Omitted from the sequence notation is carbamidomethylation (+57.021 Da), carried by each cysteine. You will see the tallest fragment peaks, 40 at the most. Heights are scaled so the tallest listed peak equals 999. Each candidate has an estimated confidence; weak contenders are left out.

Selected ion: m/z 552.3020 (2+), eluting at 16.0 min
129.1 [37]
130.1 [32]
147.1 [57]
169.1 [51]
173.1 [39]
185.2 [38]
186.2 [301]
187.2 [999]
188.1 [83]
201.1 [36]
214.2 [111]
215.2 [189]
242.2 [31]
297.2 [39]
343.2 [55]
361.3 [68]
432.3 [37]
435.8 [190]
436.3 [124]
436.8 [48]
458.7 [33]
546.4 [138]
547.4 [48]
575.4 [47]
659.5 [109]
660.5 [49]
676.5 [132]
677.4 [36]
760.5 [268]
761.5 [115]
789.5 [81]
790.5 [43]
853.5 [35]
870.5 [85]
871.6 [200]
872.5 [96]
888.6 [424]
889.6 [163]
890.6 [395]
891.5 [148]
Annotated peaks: 129.1: y1-18; 147.1: y1; 186.2: a2; 214.2: b2; 297.2: b3-18; 575.4: y5; 676.5: y6; 677.4: y6 isotope; 789.5: y7; 790.5: y7 isotope; 890.6: y8; 891.5: y8 isotope
Potential peptides:
1. NVTITGIEEK	confident, 99%
Modifications: none; Error: +2.2 ppm; Explained intensity: 27%; Bonds covered: 5 of 9; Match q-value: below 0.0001; From protein: Bifunctional thiamine biosynthesis protein ThiDN (Nmar_0542, A9A225); Residues: 167-176; Species: Nitrosopumilus maritimus; Observed mass: 1102.589 Da

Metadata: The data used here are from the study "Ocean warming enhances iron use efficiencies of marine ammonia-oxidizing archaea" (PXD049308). organism=Nitrosopumilus maritimus SCM1. Experimental condition: strain: SCM1; material: whole cells; medium: trace metal clean medium with 1 mM ammonia. The peptides come from proteins digested with trypsin. Note that the instrument was Orbitrap Fusion. Fragment tolerance: 0.5 m/z.